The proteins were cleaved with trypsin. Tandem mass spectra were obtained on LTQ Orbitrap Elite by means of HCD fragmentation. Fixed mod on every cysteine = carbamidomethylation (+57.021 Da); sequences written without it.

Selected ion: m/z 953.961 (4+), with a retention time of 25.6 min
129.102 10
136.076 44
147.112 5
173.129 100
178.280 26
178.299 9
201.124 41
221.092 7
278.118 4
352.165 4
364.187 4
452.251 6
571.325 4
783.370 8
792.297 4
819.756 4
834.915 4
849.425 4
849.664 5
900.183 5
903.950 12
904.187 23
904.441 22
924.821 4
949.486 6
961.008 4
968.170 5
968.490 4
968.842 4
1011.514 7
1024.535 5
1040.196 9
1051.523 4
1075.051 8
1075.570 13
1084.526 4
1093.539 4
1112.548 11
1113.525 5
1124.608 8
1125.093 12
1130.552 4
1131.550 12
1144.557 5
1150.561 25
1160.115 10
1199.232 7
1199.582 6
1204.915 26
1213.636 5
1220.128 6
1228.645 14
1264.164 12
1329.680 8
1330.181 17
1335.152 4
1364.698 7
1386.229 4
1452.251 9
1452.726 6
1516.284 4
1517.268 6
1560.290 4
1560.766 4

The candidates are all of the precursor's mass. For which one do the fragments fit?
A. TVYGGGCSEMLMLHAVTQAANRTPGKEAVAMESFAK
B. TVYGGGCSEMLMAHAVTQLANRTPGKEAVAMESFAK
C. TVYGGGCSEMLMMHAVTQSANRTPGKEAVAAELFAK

B fits best. Matched fragment ions of the b and y series: 19 for A, 24 for B and 15 for C.

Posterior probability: 0.99
Fragment matches: 129.102 is y1-H2O, 136.076 is Imm-Y, 147.112 is y1, 173.129 is a2, 201.124 is b2, 221.092 is int YG, 364.187 is b3, 452.251 is y4, 783.370 is y7, 903.950 is y17²⁺, 968.170 is y27³⁺, 1024.535 is y19²⁺, 1040.196 is y29³⁺, 1075.051 is y20²⁺, 1093.539 is y30³⁺, 1112.548 is y31³⁺, 1124.608 is y21²⁺, 1131.550 is y32³⁺, 1150.561 is y33³⁺, 1160.115 is y22²⁺, 1199.232 is b34³⁺, 1204.915 is y34³⁺, 1220.128 is y23-NH3²⁺, 1228.645 is y23²⁺, 1264.164 is y24²⁺, 1329.680 is y25²⁺, 1330.181 is y25²⁺ iso1, 1364.698 is y13, 1386.229 is y26²⁺, 1516.284 is y28²⁺